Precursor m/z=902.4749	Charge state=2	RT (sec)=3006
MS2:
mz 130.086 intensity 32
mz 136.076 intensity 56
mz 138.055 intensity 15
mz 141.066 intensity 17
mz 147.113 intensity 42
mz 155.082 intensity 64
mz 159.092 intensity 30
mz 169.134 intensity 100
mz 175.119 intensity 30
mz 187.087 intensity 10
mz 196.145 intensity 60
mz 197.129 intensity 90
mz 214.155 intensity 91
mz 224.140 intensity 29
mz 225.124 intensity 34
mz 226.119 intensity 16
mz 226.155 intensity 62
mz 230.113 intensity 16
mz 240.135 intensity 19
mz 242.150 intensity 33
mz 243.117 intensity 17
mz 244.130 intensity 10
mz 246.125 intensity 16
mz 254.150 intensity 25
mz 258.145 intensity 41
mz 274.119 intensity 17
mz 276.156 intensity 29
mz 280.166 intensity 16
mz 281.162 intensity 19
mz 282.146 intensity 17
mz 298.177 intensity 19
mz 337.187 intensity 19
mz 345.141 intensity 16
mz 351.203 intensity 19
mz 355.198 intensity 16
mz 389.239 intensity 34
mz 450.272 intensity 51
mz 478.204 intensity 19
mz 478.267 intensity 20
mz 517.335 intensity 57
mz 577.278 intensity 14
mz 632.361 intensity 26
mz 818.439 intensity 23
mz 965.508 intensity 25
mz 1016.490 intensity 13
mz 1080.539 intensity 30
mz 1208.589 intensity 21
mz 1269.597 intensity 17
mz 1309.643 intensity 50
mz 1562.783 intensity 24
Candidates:
1. QLGPVTQDFWDKLEK: very likely
PTMs: none | Formula: C83H126N20O25 | Monoisotopic mass: 1802.9203 Da | Precursor error: +8.3 ppm | Matched intensity: 71% | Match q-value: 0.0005 | Protein: Apolipoprotein A-I (APOA1, A0A9L0RR06) | Location: 86-100 | Precursor neutral mass: 1802.935 Da | Cleavage: one end was not made by the enzyme | Residues whose order the peaks leave open: Q1-L2, G3-V5
Assigned peaks: y1-NH3 (130.09), y1 (147.11), int GP (155.08), imm(W) (159.09), int PV-CO (169.13), int PV (197.13), a2 (214.16), b2-H2O (224.14), b2-NH3 (225.12), int TQ (230.11), b2 (242.15), int DK (244.13), int GPV (254.15), y2-H2O (258.15), y2 (276.16), int PVT-H2O (280.17), b3-H2O (281.16), b3-NH3 (282.15), int PVT (298.18), int TQD (345.14), int GPVT (355.20), y3 (389.24), b5-NH3 (478.27), y4 (517.34), int FWDK (577.28), y5 (632.36), y6 (818.44), y7 (965.51), y8 (1080.54), y9 (1208.59), b11-H2O (1269.60), y10 (1309.64), y13 (1562.78)

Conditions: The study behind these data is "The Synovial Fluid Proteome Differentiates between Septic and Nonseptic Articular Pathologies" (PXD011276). The sample derives from Equus caballus. The study profiles the equine synovial fluid proteome to find protein markers that separate septic from non-septic joint disease, and osteoarthritis from osteochondrosis. Synovial fluid from clinically diagnosed horses and from healthy abattoir joints was compared by label-free quantitative proteomics. The runs here cover the healthy, osteoarthritis and osteochondrosis groups. The proteins had been digested by trypsin. Spectrometer: Q Exactive.